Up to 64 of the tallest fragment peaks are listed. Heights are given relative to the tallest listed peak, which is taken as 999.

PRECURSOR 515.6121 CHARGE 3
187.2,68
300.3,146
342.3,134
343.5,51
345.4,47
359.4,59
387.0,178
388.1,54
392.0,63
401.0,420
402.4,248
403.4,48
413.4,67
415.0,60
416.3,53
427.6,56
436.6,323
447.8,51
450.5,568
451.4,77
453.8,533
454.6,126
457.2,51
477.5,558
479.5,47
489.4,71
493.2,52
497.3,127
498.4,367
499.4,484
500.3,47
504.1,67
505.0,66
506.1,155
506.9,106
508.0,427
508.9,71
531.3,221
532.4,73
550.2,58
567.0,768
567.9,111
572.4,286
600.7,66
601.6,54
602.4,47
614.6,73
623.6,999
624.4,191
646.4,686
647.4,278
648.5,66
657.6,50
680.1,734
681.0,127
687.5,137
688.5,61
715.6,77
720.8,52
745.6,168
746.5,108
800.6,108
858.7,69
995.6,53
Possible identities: {"DALLHHLVDEGLGR": "high, 99%"}
Mods: none | Calculated mass: 1543.8107 Da | Error: +2.4 ppm | Share of listed intensity explained: 69% | Bonds covered: 12 of 13 | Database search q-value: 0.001 | Protein: Glutaminyl_cyclase_-_putative (LINF_050014700, A0A6L0WHU8) | Protein positions: 231-244 | Residues whose order the peaks leave open: G13-R14
Identified fragments:
187.2,68 b2
300.3,146 b3
342.3,134 unknown
343.5,51 unknown
345.4,47 y3
359.4,59 unknown
387.0,178 unknown
388.1,54 unknown
392.0,63 unknown
401.0,420 b7²⁺
402.4,248 y4
403.4,48 y4 isotope
413.4,67 b4
415.0,60 unknown
416.3,53 unknown
427.6,56 unknown
436.6,323 unknown
447.8,51 unknown
450.5,568 b8²⁺
451.4,77 unknown
453.8,533 y12³⁺
454.6,126 unknown
457.2,51 unknown
477.5,558 y13³⁺
479.5,47 unknown
489.4,71 unknown
493.2,52 unknown
497.3,127 unknown
498.4,367 y9²⁺
499.4,484 unknown
500.3,47 unknown
504.1,67 unknown
505.0,66 unknown
506.1,155 unknown
506.9,106 unknown
508.0,427 b9²⁺
508.9,71 unknown
531.3,221 y5
532.4,73 unknown
550.2,58 unknown
567.0,768 y10²⁺
567.9,111 unknown
572.4,286 b10²⁺
600.7,66 unknown
601.6,54 unknown
602.4,47 unknown
614.6,73 unknown
623.6,999 y11²⁺
624.4,191 unknown
646.4,686 y6
647.4,278 y6 isotope
648.5,66 unknown
657.6,50 b12²⁺
680.1,734 y12²⁺
681.0,127 unknown
687.5,137 b6
688.5,61 b6 isotope
715.6,77 y13²⁺
720.8,52 unknown
745.6,168 y7
746.5,108 unknown
800.6,108 b7
858.7,69 y8
995.6,53 y9

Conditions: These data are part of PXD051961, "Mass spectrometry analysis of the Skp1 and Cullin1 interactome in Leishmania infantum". Taxon: Leishmania infantum. Sample details: material: promastigote cells; genotype: 3xmyc-mCherry::CUL1 tagged; treatment: anti-myc pull-down, bait CUL1; extract: anti-myc immunoprecipitate, on-bead tryptic digest. The proteins were cleaved with trypsin. Tandem mass spectra were obtained on LTQ Orbitrap Velos by means of CID fragmentation. Fragments were measured at unit resolution, so match them within 0.5 m/z.